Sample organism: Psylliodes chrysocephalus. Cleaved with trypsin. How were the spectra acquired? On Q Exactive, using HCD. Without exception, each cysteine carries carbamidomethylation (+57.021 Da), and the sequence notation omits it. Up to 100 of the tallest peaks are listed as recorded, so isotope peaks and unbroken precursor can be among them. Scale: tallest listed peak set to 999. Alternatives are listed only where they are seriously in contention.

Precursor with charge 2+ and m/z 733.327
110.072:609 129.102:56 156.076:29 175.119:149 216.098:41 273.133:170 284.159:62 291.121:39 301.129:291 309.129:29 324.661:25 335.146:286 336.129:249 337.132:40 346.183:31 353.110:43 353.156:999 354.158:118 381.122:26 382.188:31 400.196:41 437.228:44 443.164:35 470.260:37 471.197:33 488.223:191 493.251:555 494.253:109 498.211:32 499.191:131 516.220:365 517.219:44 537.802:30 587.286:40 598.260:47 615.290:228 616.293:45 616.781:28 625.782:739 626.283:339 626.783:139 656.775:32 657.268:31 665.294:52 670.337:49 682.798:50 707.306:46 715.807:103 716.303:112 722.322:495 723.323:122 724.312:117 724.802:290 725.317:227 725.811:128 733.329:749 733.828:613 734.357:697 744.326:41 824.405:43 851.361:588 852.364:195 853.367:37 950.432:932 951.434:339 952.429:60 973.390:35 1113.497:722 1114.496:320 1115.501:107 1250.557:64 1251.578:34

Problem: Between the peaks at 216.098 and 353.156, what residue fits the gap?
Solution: A residue mass of 137.059, that of histidine (H), matches the observed gap of 137.058.

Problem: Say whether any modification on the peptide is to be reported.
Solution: Modifications to report: none.

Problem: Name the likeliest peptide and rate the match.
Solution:
* TNHYVEGGDFGNR | almost certain, 99%

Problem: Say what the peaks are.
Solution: 110.072 Imm-H, 175.119 y1, 216.098 b2, 273.133 internal-HY-CO, 301.129 internal-HY, 335.146 b3-H2O, 336.129 b3-NH3, 337.132 b3-NH3 M+1, 346.183 y3, 353.156 b3, 354.158 b3 M+1, 400.196 internal-HYV, 488.223 a4, 493.251 y4, 494.253 y4 M+1, 498.211 b4-H2O, 499.191 b4-NH3, 516.220 b4, 517.219 b4 M+1, 598.260 b5-NH3, 615.290 b5, 616.293 b5 M+1, 616.781 y11-H2O^2, 625.782 y11^2, 626.283 y11^2 M+1, 626.783 y11^2 M+2, 665.294 y6, 682.798 y12^2, 722.322 y7, 723.323 y7 M+1, 724.312 p-H2O^2, 733.329 p^2, 733.828 p^2 M+1, 744.326 b6, 851.361 y8, 852.364 y8 M+1, 853.367 y8 M+2, 950.432 y9, 951.434 y9 M+1, 952.429 y9 M+2, 973.390 b9, 1113.497 y10, 1114.496 y10 M+1, 1115.501 y10 M+2, 1250.557 y11

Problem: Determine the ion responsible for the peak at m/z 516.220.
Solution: At m/z 516.220: b4, corresponding to the first 4 residues (TNHY), charge 1+.

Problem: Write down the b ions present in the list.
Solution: b2, b3, b4, b5, b6 and b9.